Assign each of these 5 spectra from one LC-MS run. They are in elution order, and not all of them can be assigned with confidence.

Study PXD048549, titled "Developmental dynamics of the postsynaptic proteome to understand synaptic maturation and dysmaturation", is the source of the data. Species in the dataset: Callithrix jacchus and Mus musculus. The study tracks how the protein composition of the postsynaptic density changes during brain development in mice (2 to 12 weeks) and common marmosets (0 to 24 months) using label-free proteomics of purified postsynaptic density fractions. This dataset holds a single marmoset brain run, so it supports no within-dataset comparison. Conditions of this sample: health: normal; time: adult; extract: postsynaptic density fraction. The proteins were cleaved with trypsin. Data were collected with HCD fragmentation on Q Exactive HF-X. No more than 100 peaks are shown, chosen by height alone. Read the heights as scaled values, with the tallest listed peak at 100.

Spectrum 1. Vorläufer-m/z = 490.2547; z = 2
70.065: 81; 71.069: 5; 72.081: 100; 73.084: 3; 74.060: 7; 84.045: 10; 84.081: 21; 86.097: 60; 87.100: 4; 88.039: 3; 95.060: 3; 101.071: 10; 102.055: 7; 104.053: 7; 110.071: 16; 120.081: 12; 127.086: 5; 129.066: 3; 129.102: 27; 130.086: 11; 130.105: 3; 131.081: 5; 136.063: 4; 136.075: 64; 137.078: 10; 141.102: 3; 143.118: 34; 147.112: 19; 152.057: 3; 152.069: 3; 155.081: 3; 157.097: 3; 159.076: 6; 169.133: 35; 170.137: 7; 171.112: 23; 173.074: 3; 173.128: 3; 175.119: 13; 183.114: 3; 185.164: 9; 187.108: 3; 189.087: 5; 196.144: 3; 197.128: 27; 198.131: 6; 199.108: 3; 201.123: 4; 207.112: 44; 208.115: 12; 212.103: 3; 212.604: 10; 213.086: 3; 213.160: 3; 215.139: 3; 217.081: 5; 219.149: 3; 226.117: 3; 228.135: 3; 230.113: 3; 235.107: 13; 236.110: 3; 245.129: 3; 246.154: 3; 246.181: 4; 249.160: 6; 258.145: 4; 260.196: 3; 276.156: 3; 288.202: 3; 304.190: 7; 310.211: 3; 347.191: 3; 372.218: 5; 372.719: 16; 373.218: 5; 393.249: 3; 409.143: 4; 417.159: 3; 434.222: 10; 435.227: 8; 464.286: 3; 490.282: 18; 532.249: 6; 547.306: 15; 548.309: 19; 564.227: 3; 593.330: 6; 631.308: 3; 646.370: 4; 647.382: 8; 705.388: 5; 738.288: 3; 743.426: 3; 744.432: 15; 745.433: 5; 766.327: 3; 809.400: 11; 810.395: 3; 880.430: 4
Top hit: VASEEAFVK [strong, 90%]
Elemental formula: C44H70N10O15 | Precursor error: -7.5 ppm
Fragment ions: 72.081 Imm-V, 73.084 Imm-V iso1, 84.045 Imm-E-H2O, 84.081 Imm-K-NH3, 102.055 Imm-E, 120.081 Imm-F, 129.102 y1-H2O, 130.086 y1-NH3, 130.105 y1-H2O iso1, 143.118 a2, 147.112 y1, 171.112 b2, 246.181 y2, 258.145 b3, 393.249 y3, 417.159 int(ASEE), 464.286 y4, 593.330 y5, 809.400 y7, 880.430 y8

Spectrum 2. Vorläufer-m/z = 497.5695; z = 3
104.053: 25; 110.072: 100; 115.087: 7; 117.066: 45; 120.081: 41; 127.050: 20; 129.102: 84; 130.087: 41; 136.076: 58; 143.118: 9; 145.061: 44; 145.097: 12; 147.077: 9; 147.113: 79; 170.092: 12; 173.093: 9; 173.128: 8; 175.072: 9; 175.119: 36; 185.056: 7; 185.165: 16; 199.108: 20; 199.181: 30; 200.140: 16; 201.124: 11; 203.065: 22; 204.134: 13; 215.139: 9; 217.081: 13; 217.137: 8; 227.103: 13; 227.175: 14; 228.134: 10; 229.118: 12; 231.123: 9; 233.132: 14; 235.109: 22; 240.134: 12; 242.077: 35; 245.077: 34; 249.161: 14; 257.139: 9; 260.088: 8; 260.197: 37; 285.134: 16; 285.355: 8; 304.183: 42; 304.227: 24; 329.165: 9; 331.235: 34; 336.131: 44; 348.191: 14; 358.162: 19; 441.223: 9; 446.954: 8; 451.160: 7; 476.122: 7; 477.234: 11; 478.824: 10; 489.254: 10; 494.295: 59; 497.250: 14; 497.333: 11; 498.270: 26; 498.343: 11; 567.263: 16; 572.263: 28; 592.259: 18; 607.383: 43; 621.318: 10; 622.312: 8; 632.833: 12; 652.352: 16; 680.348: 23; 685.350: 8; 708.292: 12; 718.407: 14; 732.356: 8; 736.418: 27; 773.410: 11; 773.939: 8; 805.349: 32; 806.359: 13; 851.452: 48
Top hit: HFVGMLPEKDC(cm)R with an M+1 precursor [strong, 95%]
Elemental formula: C64H100N18O19S2
Fragment ions: 104.053 Imm-M, 110.072 Imm-H, 120.081 Imm-F, 175.119 y1, 257.139 a2, 285.134 b2, 336.131 y2, 441.223 b4, 451.160 y3, 572.263 b5, 685.350 b6, 708.292 y5, 805.349 y6, 806.359 y6 iso1

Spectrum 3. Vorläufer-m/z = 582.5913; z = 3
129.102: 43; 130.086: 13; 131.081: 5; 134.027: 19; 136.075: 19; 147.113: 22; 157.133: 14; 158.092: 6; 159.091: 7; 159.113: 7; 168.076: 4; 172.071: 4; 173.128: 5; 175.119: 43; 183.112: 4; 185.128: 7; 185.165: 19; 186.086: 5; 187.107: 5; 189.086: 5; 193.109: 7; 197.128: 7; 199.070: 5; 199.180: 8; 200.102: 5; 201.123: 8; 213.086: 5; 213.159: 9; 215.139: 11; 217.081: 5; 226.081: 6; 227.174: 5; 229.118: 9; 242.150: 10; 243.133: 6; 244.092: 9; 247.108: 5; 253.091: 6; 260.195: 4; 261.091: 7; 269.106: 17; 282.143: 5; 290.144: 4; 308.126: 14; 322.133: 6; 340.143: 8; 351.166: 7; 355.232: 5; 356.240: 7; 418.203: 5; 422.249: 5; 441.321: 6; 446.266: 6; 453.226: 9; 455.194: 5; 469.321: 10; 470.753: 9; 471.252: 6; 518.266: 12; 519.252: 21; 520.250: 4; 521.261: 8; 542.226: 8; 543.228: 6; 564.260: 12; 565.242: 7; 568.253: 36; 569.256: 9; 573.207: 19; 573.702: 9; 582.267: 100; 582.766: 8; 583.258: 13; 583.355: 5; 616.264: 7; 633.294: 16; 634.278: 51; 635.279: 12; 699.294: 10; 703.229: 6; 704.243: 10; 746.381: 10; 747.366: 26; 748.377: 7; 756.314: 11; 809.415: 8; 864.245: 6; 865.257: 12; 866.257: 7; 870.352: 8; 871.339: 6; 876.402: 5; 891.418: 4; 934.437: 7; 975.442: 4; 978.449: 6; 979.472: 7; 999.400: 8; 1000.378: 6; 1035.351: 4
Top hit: HMALDMGNEIDTQN(deam)R [very strong, 99%]
Elemental formula: C69H112N22O27S2 | Precursor error: +0.7 ppm
Fragment ions: 158.092 y1-NH3, 175.119 y1, 269.106 b2, 290.144 y2, 322.133 b3-H2O, 340.143 b3, 418.203 y3, 453.226 b4, 519.252 y4, 520.250 y4 iso1, 568.253 b5, 569.256 b5 iso1, 616.264 y5-H2O, 634.278 y5, 635.279 y5 iso1, 699.294 b6, 747.366 y6, 756.314 b7, 870.352 b8, 876.402 y7, 999.400 b9

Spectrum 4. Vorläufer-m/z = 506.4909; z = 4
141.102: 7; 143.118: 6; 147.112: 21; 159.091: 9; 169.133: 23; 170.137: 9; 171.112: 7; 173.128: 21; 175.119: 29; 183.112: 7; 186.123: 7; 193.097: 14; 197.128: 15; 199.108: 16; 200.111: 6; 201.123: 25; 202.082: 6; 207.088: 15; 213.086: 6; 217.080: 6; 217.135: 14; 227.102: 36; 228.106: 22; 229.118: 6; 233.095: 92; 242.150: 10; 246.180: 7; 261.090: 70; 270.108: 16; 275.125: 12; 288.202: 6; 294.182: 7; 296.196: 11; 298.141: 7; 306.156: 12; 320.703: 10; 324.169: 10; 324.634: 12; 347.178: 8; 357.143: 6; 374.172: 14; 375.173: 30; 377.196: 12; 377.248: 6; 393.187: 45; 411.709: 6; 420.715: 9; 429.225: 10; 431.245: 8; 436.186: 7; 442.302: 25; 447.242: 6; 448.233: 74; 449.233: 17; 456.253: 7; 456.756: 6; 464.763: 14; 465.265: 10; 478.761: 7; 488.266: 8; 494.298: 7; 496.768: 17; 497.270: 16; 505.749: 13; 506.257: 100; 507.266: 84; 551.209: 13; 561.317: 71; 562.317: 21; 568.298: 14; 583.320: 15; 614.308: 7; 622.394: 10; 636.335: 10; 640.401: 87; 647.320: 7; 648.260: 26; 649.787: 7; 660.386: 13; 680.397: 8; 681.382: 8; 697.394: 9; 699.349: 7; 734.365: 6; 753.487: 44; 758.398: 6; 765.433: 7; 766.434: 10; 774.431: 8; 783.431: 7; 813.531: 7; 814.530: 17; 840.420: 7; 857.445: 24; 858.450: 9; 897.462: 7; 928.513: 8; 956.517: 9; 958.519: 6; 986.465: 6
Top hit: IQLEHHISPGDFPDC(cm)QK with an M+1 precursor [moderate, 80%]
Fragment ions: 147.112 y1, 242.150 b2, 324.634 y5++, 436.186 y3, 551.209 y4, 614.308 b11++, 648.260 y5, 758.398 b6, 958.519 b8

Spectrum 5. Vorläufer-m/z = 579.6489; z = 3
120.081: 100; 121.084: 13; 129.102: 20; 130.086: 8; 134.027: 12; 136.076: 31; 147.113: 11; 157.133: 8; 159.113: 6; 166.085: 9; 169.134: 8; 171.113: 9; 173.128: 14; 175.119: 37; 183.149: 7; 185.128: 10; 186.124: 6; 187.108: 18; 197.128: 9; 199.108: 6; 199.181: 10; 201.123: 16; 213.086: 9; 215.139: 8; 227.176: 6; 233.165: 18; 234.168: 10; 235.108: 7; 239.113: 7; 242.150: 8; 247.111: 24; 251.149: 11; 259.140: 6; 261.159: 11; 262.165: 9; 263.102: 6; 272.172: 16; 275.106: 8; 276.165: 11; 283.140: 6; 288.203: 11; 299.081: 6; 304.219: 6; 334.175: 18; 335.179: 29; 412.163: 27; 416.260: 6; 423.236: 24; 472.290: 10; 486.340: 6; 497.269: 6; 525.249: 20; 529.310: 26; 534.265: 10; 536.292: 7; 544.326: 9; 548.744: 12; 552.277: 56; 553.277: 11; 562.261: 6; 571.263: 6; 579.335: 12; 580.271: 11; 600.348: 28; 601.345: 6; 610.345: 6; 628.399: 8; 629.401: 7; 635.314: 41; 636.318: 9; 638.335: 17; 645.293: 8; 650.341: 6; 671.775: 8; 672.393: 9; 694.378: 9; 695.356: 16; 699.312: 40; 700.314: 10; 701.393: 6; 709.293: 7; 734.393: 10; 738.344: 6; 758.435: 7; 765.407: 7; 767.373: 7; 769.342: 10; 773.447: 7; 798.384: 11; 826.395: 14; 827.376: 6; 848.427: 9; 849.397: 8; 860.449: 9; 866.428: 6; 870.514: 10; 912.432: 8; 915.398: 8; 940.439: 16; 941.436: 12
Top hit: C(cm)LLLHEVPTGEIVVR with an M+1 precursor [strong, 90%]
Elemental formula: C77H130N20O23S
Fragment ions: 134.027 a1, 175.119 y1, 247.111 a2, 275.106 b2, 486.340 y4, 552.277 b10-H2O++, 638.335 b5, 672.393 y6, 767.373 b6, 773.447 y7, 848.427 b7-H2O, 866.428 b7, 870.514 y8